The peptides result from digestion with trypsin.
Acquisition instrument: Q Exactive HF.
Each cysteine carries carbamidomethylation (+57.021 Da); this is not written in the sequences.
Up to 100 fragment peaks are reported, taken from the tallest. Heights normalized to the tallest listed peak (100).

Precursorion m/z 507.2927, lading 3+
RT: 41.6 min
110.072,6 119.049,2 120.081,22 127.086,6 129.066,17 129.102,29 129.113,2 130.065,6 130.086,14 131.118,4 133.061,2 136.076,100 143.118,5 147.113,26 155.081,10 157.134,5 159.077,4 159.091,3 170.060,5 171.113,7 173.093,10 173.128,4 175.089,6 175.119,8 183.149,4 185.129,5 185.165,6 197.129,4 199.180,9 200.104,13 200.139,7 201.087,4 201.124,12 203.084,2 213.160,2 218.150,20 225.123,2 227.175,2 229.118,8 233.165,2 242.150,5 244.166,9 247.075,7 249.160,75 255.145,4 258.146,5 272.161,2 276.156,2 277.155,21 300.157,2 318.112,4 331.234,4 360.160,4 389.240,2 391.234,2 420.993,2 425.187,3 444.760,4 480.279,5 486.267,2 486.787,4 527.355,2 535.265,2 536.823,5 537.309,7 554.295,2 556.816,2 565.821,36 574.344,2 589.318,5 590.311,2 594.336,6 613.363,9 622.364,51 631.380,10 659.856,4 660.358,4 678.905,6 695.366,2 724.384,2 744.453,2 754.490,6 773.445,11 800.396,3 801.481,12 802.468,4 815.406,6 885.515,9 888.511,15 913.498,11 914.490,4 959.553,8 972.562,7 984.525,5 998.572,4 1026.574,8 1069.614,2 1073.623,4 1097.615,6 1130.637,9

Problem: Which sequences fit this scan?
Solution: YLLGTSMARPVIAK (high, 99%)

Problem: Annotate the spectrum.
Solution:
  129.10 y(1)-H2O
  129.11 immonium R
  130.09 y(1)-NH3
  136.08 immonium Y
  143.12 int LG-CO
  147.11 y(1)
  157.13 int IA-CO
  159.08 int GT
  171.11 int LG
  175.09 int MA-CO
  185.13 int IA
  185.17 int VI-CO
  197.13 int PV
  199.18 int LL-CO
  200.14 y(2)-H2O
  201.12 y(2)-NH3
  203.08 int MA
  213.16 int VI
  218.15 y(2)
  227.18 int LL
  249.16 a(2)
  272.16 int LGT
  277.16 b(2)
  331.23 y(3)
  486.79 y(9)++
  527.36 y(5)
  537.31 y(10)++
  556.82 y(11)-H2O++
  565.82 y(11)++
  613.36 y(12)-H2O++
  622.36 y(12)++
  678.91 y(13)++
  754.49 y(7)
  972.56 y(9)
  1073.62 y(10)
  1130.64 y(11)

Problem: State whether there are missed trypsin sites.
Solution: Missed cleavages: none.

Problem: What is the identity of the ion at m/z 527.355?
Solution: The peak at m/z 527.355 is the ion y(5), which here means the last 5 residues (PVIAK), charge 1+.

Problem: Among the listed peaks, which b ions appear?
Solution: b2.

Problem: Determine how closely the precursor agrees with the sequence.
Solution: The error is -1.9 ppm, given a calculated m/z of 507.2937.